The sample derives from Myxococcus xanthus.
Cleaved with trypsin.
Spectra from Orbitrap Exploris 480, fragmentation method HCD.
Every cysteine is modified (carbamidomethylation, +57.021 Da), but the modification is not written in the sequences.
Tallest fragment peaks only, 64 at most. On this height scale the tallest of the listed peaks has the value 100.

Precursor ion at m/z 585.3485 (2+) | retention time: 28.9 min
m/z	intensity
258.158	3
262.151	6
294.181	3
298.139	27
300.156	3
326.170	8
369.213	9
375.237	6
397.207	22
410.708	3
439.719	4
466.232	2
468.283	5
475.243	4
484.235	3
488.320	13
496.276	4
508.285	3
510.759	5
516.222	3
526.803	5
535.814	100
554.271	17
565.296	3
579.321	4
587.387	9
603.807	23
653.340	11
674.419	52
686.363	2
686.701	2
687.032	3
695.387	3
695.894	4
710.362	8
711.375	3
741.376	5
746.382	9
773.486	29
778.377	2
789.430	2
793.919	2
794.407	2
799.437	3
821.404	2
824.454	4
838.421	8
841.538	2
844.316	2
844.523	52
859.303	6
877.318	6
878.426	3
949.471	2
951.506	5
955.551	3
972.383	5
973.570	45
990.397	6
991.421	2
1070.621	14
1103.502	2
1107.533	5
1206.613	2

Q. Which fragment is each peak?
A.
262.151,y2
375.237,y3
488.320,y4
587.387,y5
674.419,y6
773.486,y7
844.523,y8
973.570,y9
1070.621,y10
535.814,y10++
326.170,b3
397.207,b4
496.276,b5
955.551,y9-H2O
526.803,y10-H2O++
565.296,b6-H2O
369.213,a4
468.283,a5
298.139,internal PEA
300.156,internal EAV

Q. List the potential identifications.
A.
1. VPEAVSVLLSR [99%]
Probably co-isolated: AFLQMAYGLR, charge 2, m/z 585.31; its peaks: y4 508.285, y5 579.321, y6 710.362, y7 838.421, y8 951.506